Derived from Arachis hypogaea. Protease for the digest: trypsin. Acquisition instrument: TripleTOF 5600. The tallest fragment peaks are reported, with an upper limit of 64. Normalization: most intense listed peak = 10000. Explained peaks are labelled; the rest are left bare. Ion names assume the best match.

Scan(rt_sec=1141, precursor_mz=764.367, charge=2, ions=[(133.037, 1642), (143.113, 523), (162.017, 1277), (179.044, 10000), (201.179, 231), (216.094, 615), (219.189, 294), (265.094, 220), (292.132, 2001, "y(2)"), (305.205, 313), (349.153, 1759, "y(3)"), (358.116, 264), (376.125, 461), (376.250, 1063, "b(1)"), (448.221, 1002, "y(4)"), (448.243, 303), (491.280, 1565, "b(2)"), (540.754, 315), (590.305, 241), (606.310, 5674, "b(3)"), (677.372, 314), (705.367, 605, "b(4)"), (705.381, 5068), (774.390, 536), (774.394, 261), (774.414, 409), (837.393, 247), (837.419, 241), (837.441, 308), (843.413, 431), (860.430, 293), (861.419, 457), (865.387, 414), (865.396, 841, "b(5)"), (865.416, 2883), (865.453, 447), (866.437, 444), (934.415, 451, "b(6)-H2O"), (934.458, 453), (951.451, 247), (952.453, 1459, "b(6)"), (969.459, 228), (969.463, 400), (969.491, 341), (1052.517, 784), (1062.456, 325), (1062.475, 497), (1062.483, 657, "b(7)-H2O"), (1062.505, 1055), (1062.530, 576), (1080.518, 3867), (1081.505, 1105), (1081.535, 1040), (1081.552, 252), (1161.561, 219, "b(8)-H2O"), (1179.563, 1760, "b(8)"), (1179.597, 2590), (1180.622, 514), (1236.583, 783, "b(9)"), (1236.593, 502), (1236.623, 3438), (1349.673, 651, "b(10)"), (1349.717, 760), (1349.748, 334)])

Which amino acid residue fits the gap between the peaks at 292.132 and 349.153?
Here the gap is 57.021, a match for glycine (G) with its residue mass of 57.021.

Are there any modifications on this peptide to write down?
Yes, the following: an iTRAQ 8-plex tag on the N-terminus, carbamidomethylation on C5 and carbamidomethylation on C11.

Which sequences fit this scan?
[iTRAQ8plex]-ADDVC[Carbamidomethyl]SQVGLC[Carbamidomethyl]
Conf.: 99%
Not ruled out: -

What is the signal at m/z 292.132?
The ion observed at m/z 292.132 is y(2). It represents the last 2 residues (LC), charge 1+.